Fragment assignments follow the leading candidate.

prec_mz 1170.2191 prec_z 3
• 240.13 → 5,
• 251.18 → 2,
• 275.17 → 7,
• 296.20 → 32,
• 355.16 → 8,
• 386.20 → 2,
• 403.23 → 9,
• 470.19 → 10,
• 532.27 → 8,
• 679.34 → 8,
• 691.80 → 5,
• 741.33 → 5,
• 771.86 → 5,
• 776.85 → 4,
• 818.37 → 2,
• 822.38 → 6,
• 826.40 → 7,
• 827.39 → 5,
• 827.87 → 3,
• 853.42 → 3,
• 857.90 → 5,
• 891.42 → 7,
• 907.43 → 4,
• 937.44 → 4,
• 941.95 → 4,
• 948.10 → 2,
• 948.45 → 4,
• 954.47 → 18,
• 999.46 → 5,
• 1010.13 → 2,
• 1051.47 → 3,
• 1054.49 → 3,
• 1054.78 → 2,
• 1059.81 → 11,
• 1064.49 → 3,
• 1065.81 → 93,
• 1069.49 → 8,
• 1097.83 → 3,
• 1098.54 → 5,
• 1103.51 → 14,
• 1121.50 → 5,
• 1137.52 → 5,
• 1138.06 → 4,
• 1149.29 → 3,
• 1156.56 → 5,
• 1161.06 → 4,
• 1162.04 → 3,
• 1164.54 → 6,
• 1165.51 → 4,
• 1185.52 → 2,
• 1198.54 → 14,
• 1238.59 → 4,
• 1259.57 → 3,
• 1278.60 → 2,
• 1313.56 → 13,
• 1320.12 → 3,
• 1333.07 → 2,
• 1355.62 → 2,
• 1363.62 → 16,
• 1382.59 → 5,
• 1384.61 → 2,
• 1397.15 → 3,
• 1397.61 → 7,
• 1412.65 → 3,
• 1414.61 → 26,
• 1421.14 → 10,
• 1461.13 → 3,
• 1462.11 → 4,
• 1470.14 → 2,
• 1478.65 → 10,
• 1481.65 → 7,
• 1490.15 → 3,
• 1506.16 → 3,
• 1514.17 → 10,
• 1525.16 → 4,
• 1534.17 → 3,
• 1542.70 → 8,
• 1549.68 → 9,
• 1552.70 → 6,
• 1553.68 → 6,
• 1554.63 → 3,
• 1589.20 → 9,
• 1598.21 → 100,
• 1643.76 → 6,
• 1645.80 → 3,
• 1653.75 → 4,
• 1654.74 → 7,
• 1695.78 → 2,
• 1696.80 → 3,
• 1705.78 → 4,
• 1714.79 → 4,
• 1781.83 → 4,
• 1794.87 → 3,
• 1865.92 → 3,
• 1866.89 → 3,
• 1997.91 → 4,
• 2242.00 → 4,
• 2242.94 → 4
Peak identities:
  275.17 y3 +GAK
  403.23 y4 +Q
  532.27 y5 +E
  679.34 y6 +F
  826.40 y7 +F
  954.47 y8 +Q
  1069.49 y9 +D
  1198.54 y10 +E
  1313.56 y11 +D
  1414.61 y12 +T
  1542.70 y13 +K
  771.86 y13++
  1643.76 y14 +T
  822.38 y14++
  1714.79 y15 +A
  857.90 y15++
  907.43 y16++ +V
  1238.59 y21++
  1320.12 y22++ +Y
  1363.62 y23++ +S
  1421.14 y24++ +D
  1478.65 y25++ +D
  1514.17 y26++ +A
  1549.68 y27++ +A
  1598.21 y28++ +P
  1065.81 y28+++
  1654.74 y29++ +I
  1103.51 y29+++
  1695.78 b15
  1794.87 b16 +V
  1865.92 b17 +A
  1098.54 b20++ +TKT
  386.20 y4-NH3
  937.44 y8-NH3
  1051.47 y9-H2O
  1397.61 y12-NH3
  1696.80 y15-H2O
  1412.65 y24-NH3++
  1470.14 y25-NH3++
  1589.20 y28-H2O++
  296.20 b3-H2O
  1164.54 prec-NH3+++
  240.13 int PAA
  355.16 int PAAD
  470.19 int PAADD
Sequences that fit:
- VTIPAADDSYFTREEVATKTDEDQFFEQGAK (0.99)
Calculated monoisotopic mass: 3507.6318 Da
Error: +1.0 ppm
Explained intensity: 73%
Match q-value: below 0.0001
Protein: 60S ribosomal protein L6 (Esi_0055_0025, D7G468)
Protein positions: 100-130
Organism: Ectocarpus siliculosus
Measured neutral mass: 3507.635 Da
Order not shown by the fragments: V1-T2, F11-E15, G29-K31

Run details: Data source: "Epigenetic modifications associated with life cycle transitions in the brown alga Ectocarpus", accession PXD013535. Species of origin: Ectocarpus siliculosus. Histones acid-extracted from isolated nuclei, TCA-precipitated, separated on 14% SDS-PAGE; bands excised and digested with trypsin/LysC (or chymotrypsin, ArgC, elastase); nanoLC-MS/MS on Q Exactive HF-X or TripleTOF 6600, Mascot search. Recorded for this sample: strain: Ec32; material: histones from isolated nuclei; extract: acid-extracted histones, SDS-PAGE gel band, protease digest. Peptides were generated by digestion with trypsin. Fragmentation: HCD; instrument: Q Exactive HF-X.